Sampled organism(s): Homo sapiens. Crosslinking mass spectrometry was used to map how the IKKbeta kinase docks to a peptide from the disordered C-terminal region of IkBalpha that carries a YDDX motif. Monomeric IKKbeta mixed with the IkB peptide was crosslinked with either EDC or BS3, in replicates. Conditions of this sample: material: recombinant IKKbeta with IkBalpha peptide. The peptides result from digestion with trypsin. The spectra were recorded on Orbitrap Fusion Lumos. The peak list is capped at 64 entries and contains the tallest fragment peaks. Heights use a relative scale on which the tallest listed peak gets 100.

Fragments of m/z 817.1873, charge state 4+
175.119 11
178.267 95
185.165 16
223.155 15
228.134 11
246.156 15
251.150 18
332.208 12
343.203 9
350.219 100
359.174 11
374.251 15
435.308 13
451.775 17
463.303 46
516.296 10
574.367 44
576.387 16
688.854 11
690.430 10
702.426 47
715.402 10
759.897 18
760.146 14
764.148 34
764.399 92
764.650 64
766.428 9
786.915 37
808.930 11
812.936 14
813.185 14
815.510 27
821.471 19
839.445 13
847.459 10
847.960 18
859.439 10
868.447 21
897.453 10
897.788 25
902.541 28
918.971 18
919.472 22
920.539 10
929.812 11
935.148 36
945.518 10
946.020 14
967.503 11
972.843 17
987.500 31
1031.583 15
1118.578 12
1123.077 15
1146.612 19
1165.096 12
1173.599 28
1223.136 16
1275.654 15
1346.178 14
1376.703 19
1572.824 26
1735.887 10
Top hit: LVHILNMVTGTIHTYPVTEDESLQSLKAR - 99%
Modifications: none
Elemental formula: C144H237N39O45S
Theoretical neutral mass: 3264.7176 Da
Mass error: +0.7 ppm
Cleavages seen: 23 of 28
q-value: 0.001
Source protein: Inhibitor of nuclear factor kappa-B kinase subunit beta (IKBKB, O14920)
Protein positions: 311-339
Taxon: Homo sapiens
Observed mass: 3264.720 Da
Peak annotations: y1 = 175.119; y2 = 246.156; y3 = 374.251; y5 = 574.367; y6 = 702.426; y7 = 815.510; y8 = 902.541; y8(2+) = 451.775; y9 = 1031.583; y9(2+) = 516.296; y10 = 1146.612; y11 = 1275.654; y12 = 1376.703; y12(2+) = 688.854; y14 = 1572.824; y14(2+) = 786.915; y15 = 1735.887; y15(2+) = 868.447; y16(2+) = 918.971; y17(2+) = 987.500; y20(2+) = 1123.077; y21(2+) = 1173.599; y22(2+) = 1223.136; y23(3+) = 859.439; y24(3+) = 897.453; y25(3+) = 935.148; y26(3+) = 972.843; y27(4+) = 764.148; b3 = 350.219; b4 = 463.303; b5 = 576.387; b6 = 690.430; b7 = 821.471; b8 = 920.539; b13(2+) = 715.402; b15(2+) = 847.459; b17(2+) = 945.518; y6-NH3(2+) = 343.203; y21-NH3(2+) = 1165.096; b3-H2O = 332.208; a2 = 185.165; a4 = 435.308; p-NH3(4+) = 812.936; int HI-CO = 223.155; int LN = 228.134; int HI = 251.150; int LNM = 359.174; y27(4+) isotope = 764.399; y27(4+) 2nd isotope = 764.650; p-NH3(4+) isotope = 813.185; b15(2+) isotope = 847.960; y24(3+) isotope = 897.788; y16(2+) isotope = 919.472; b17(2+) isotope = 946.020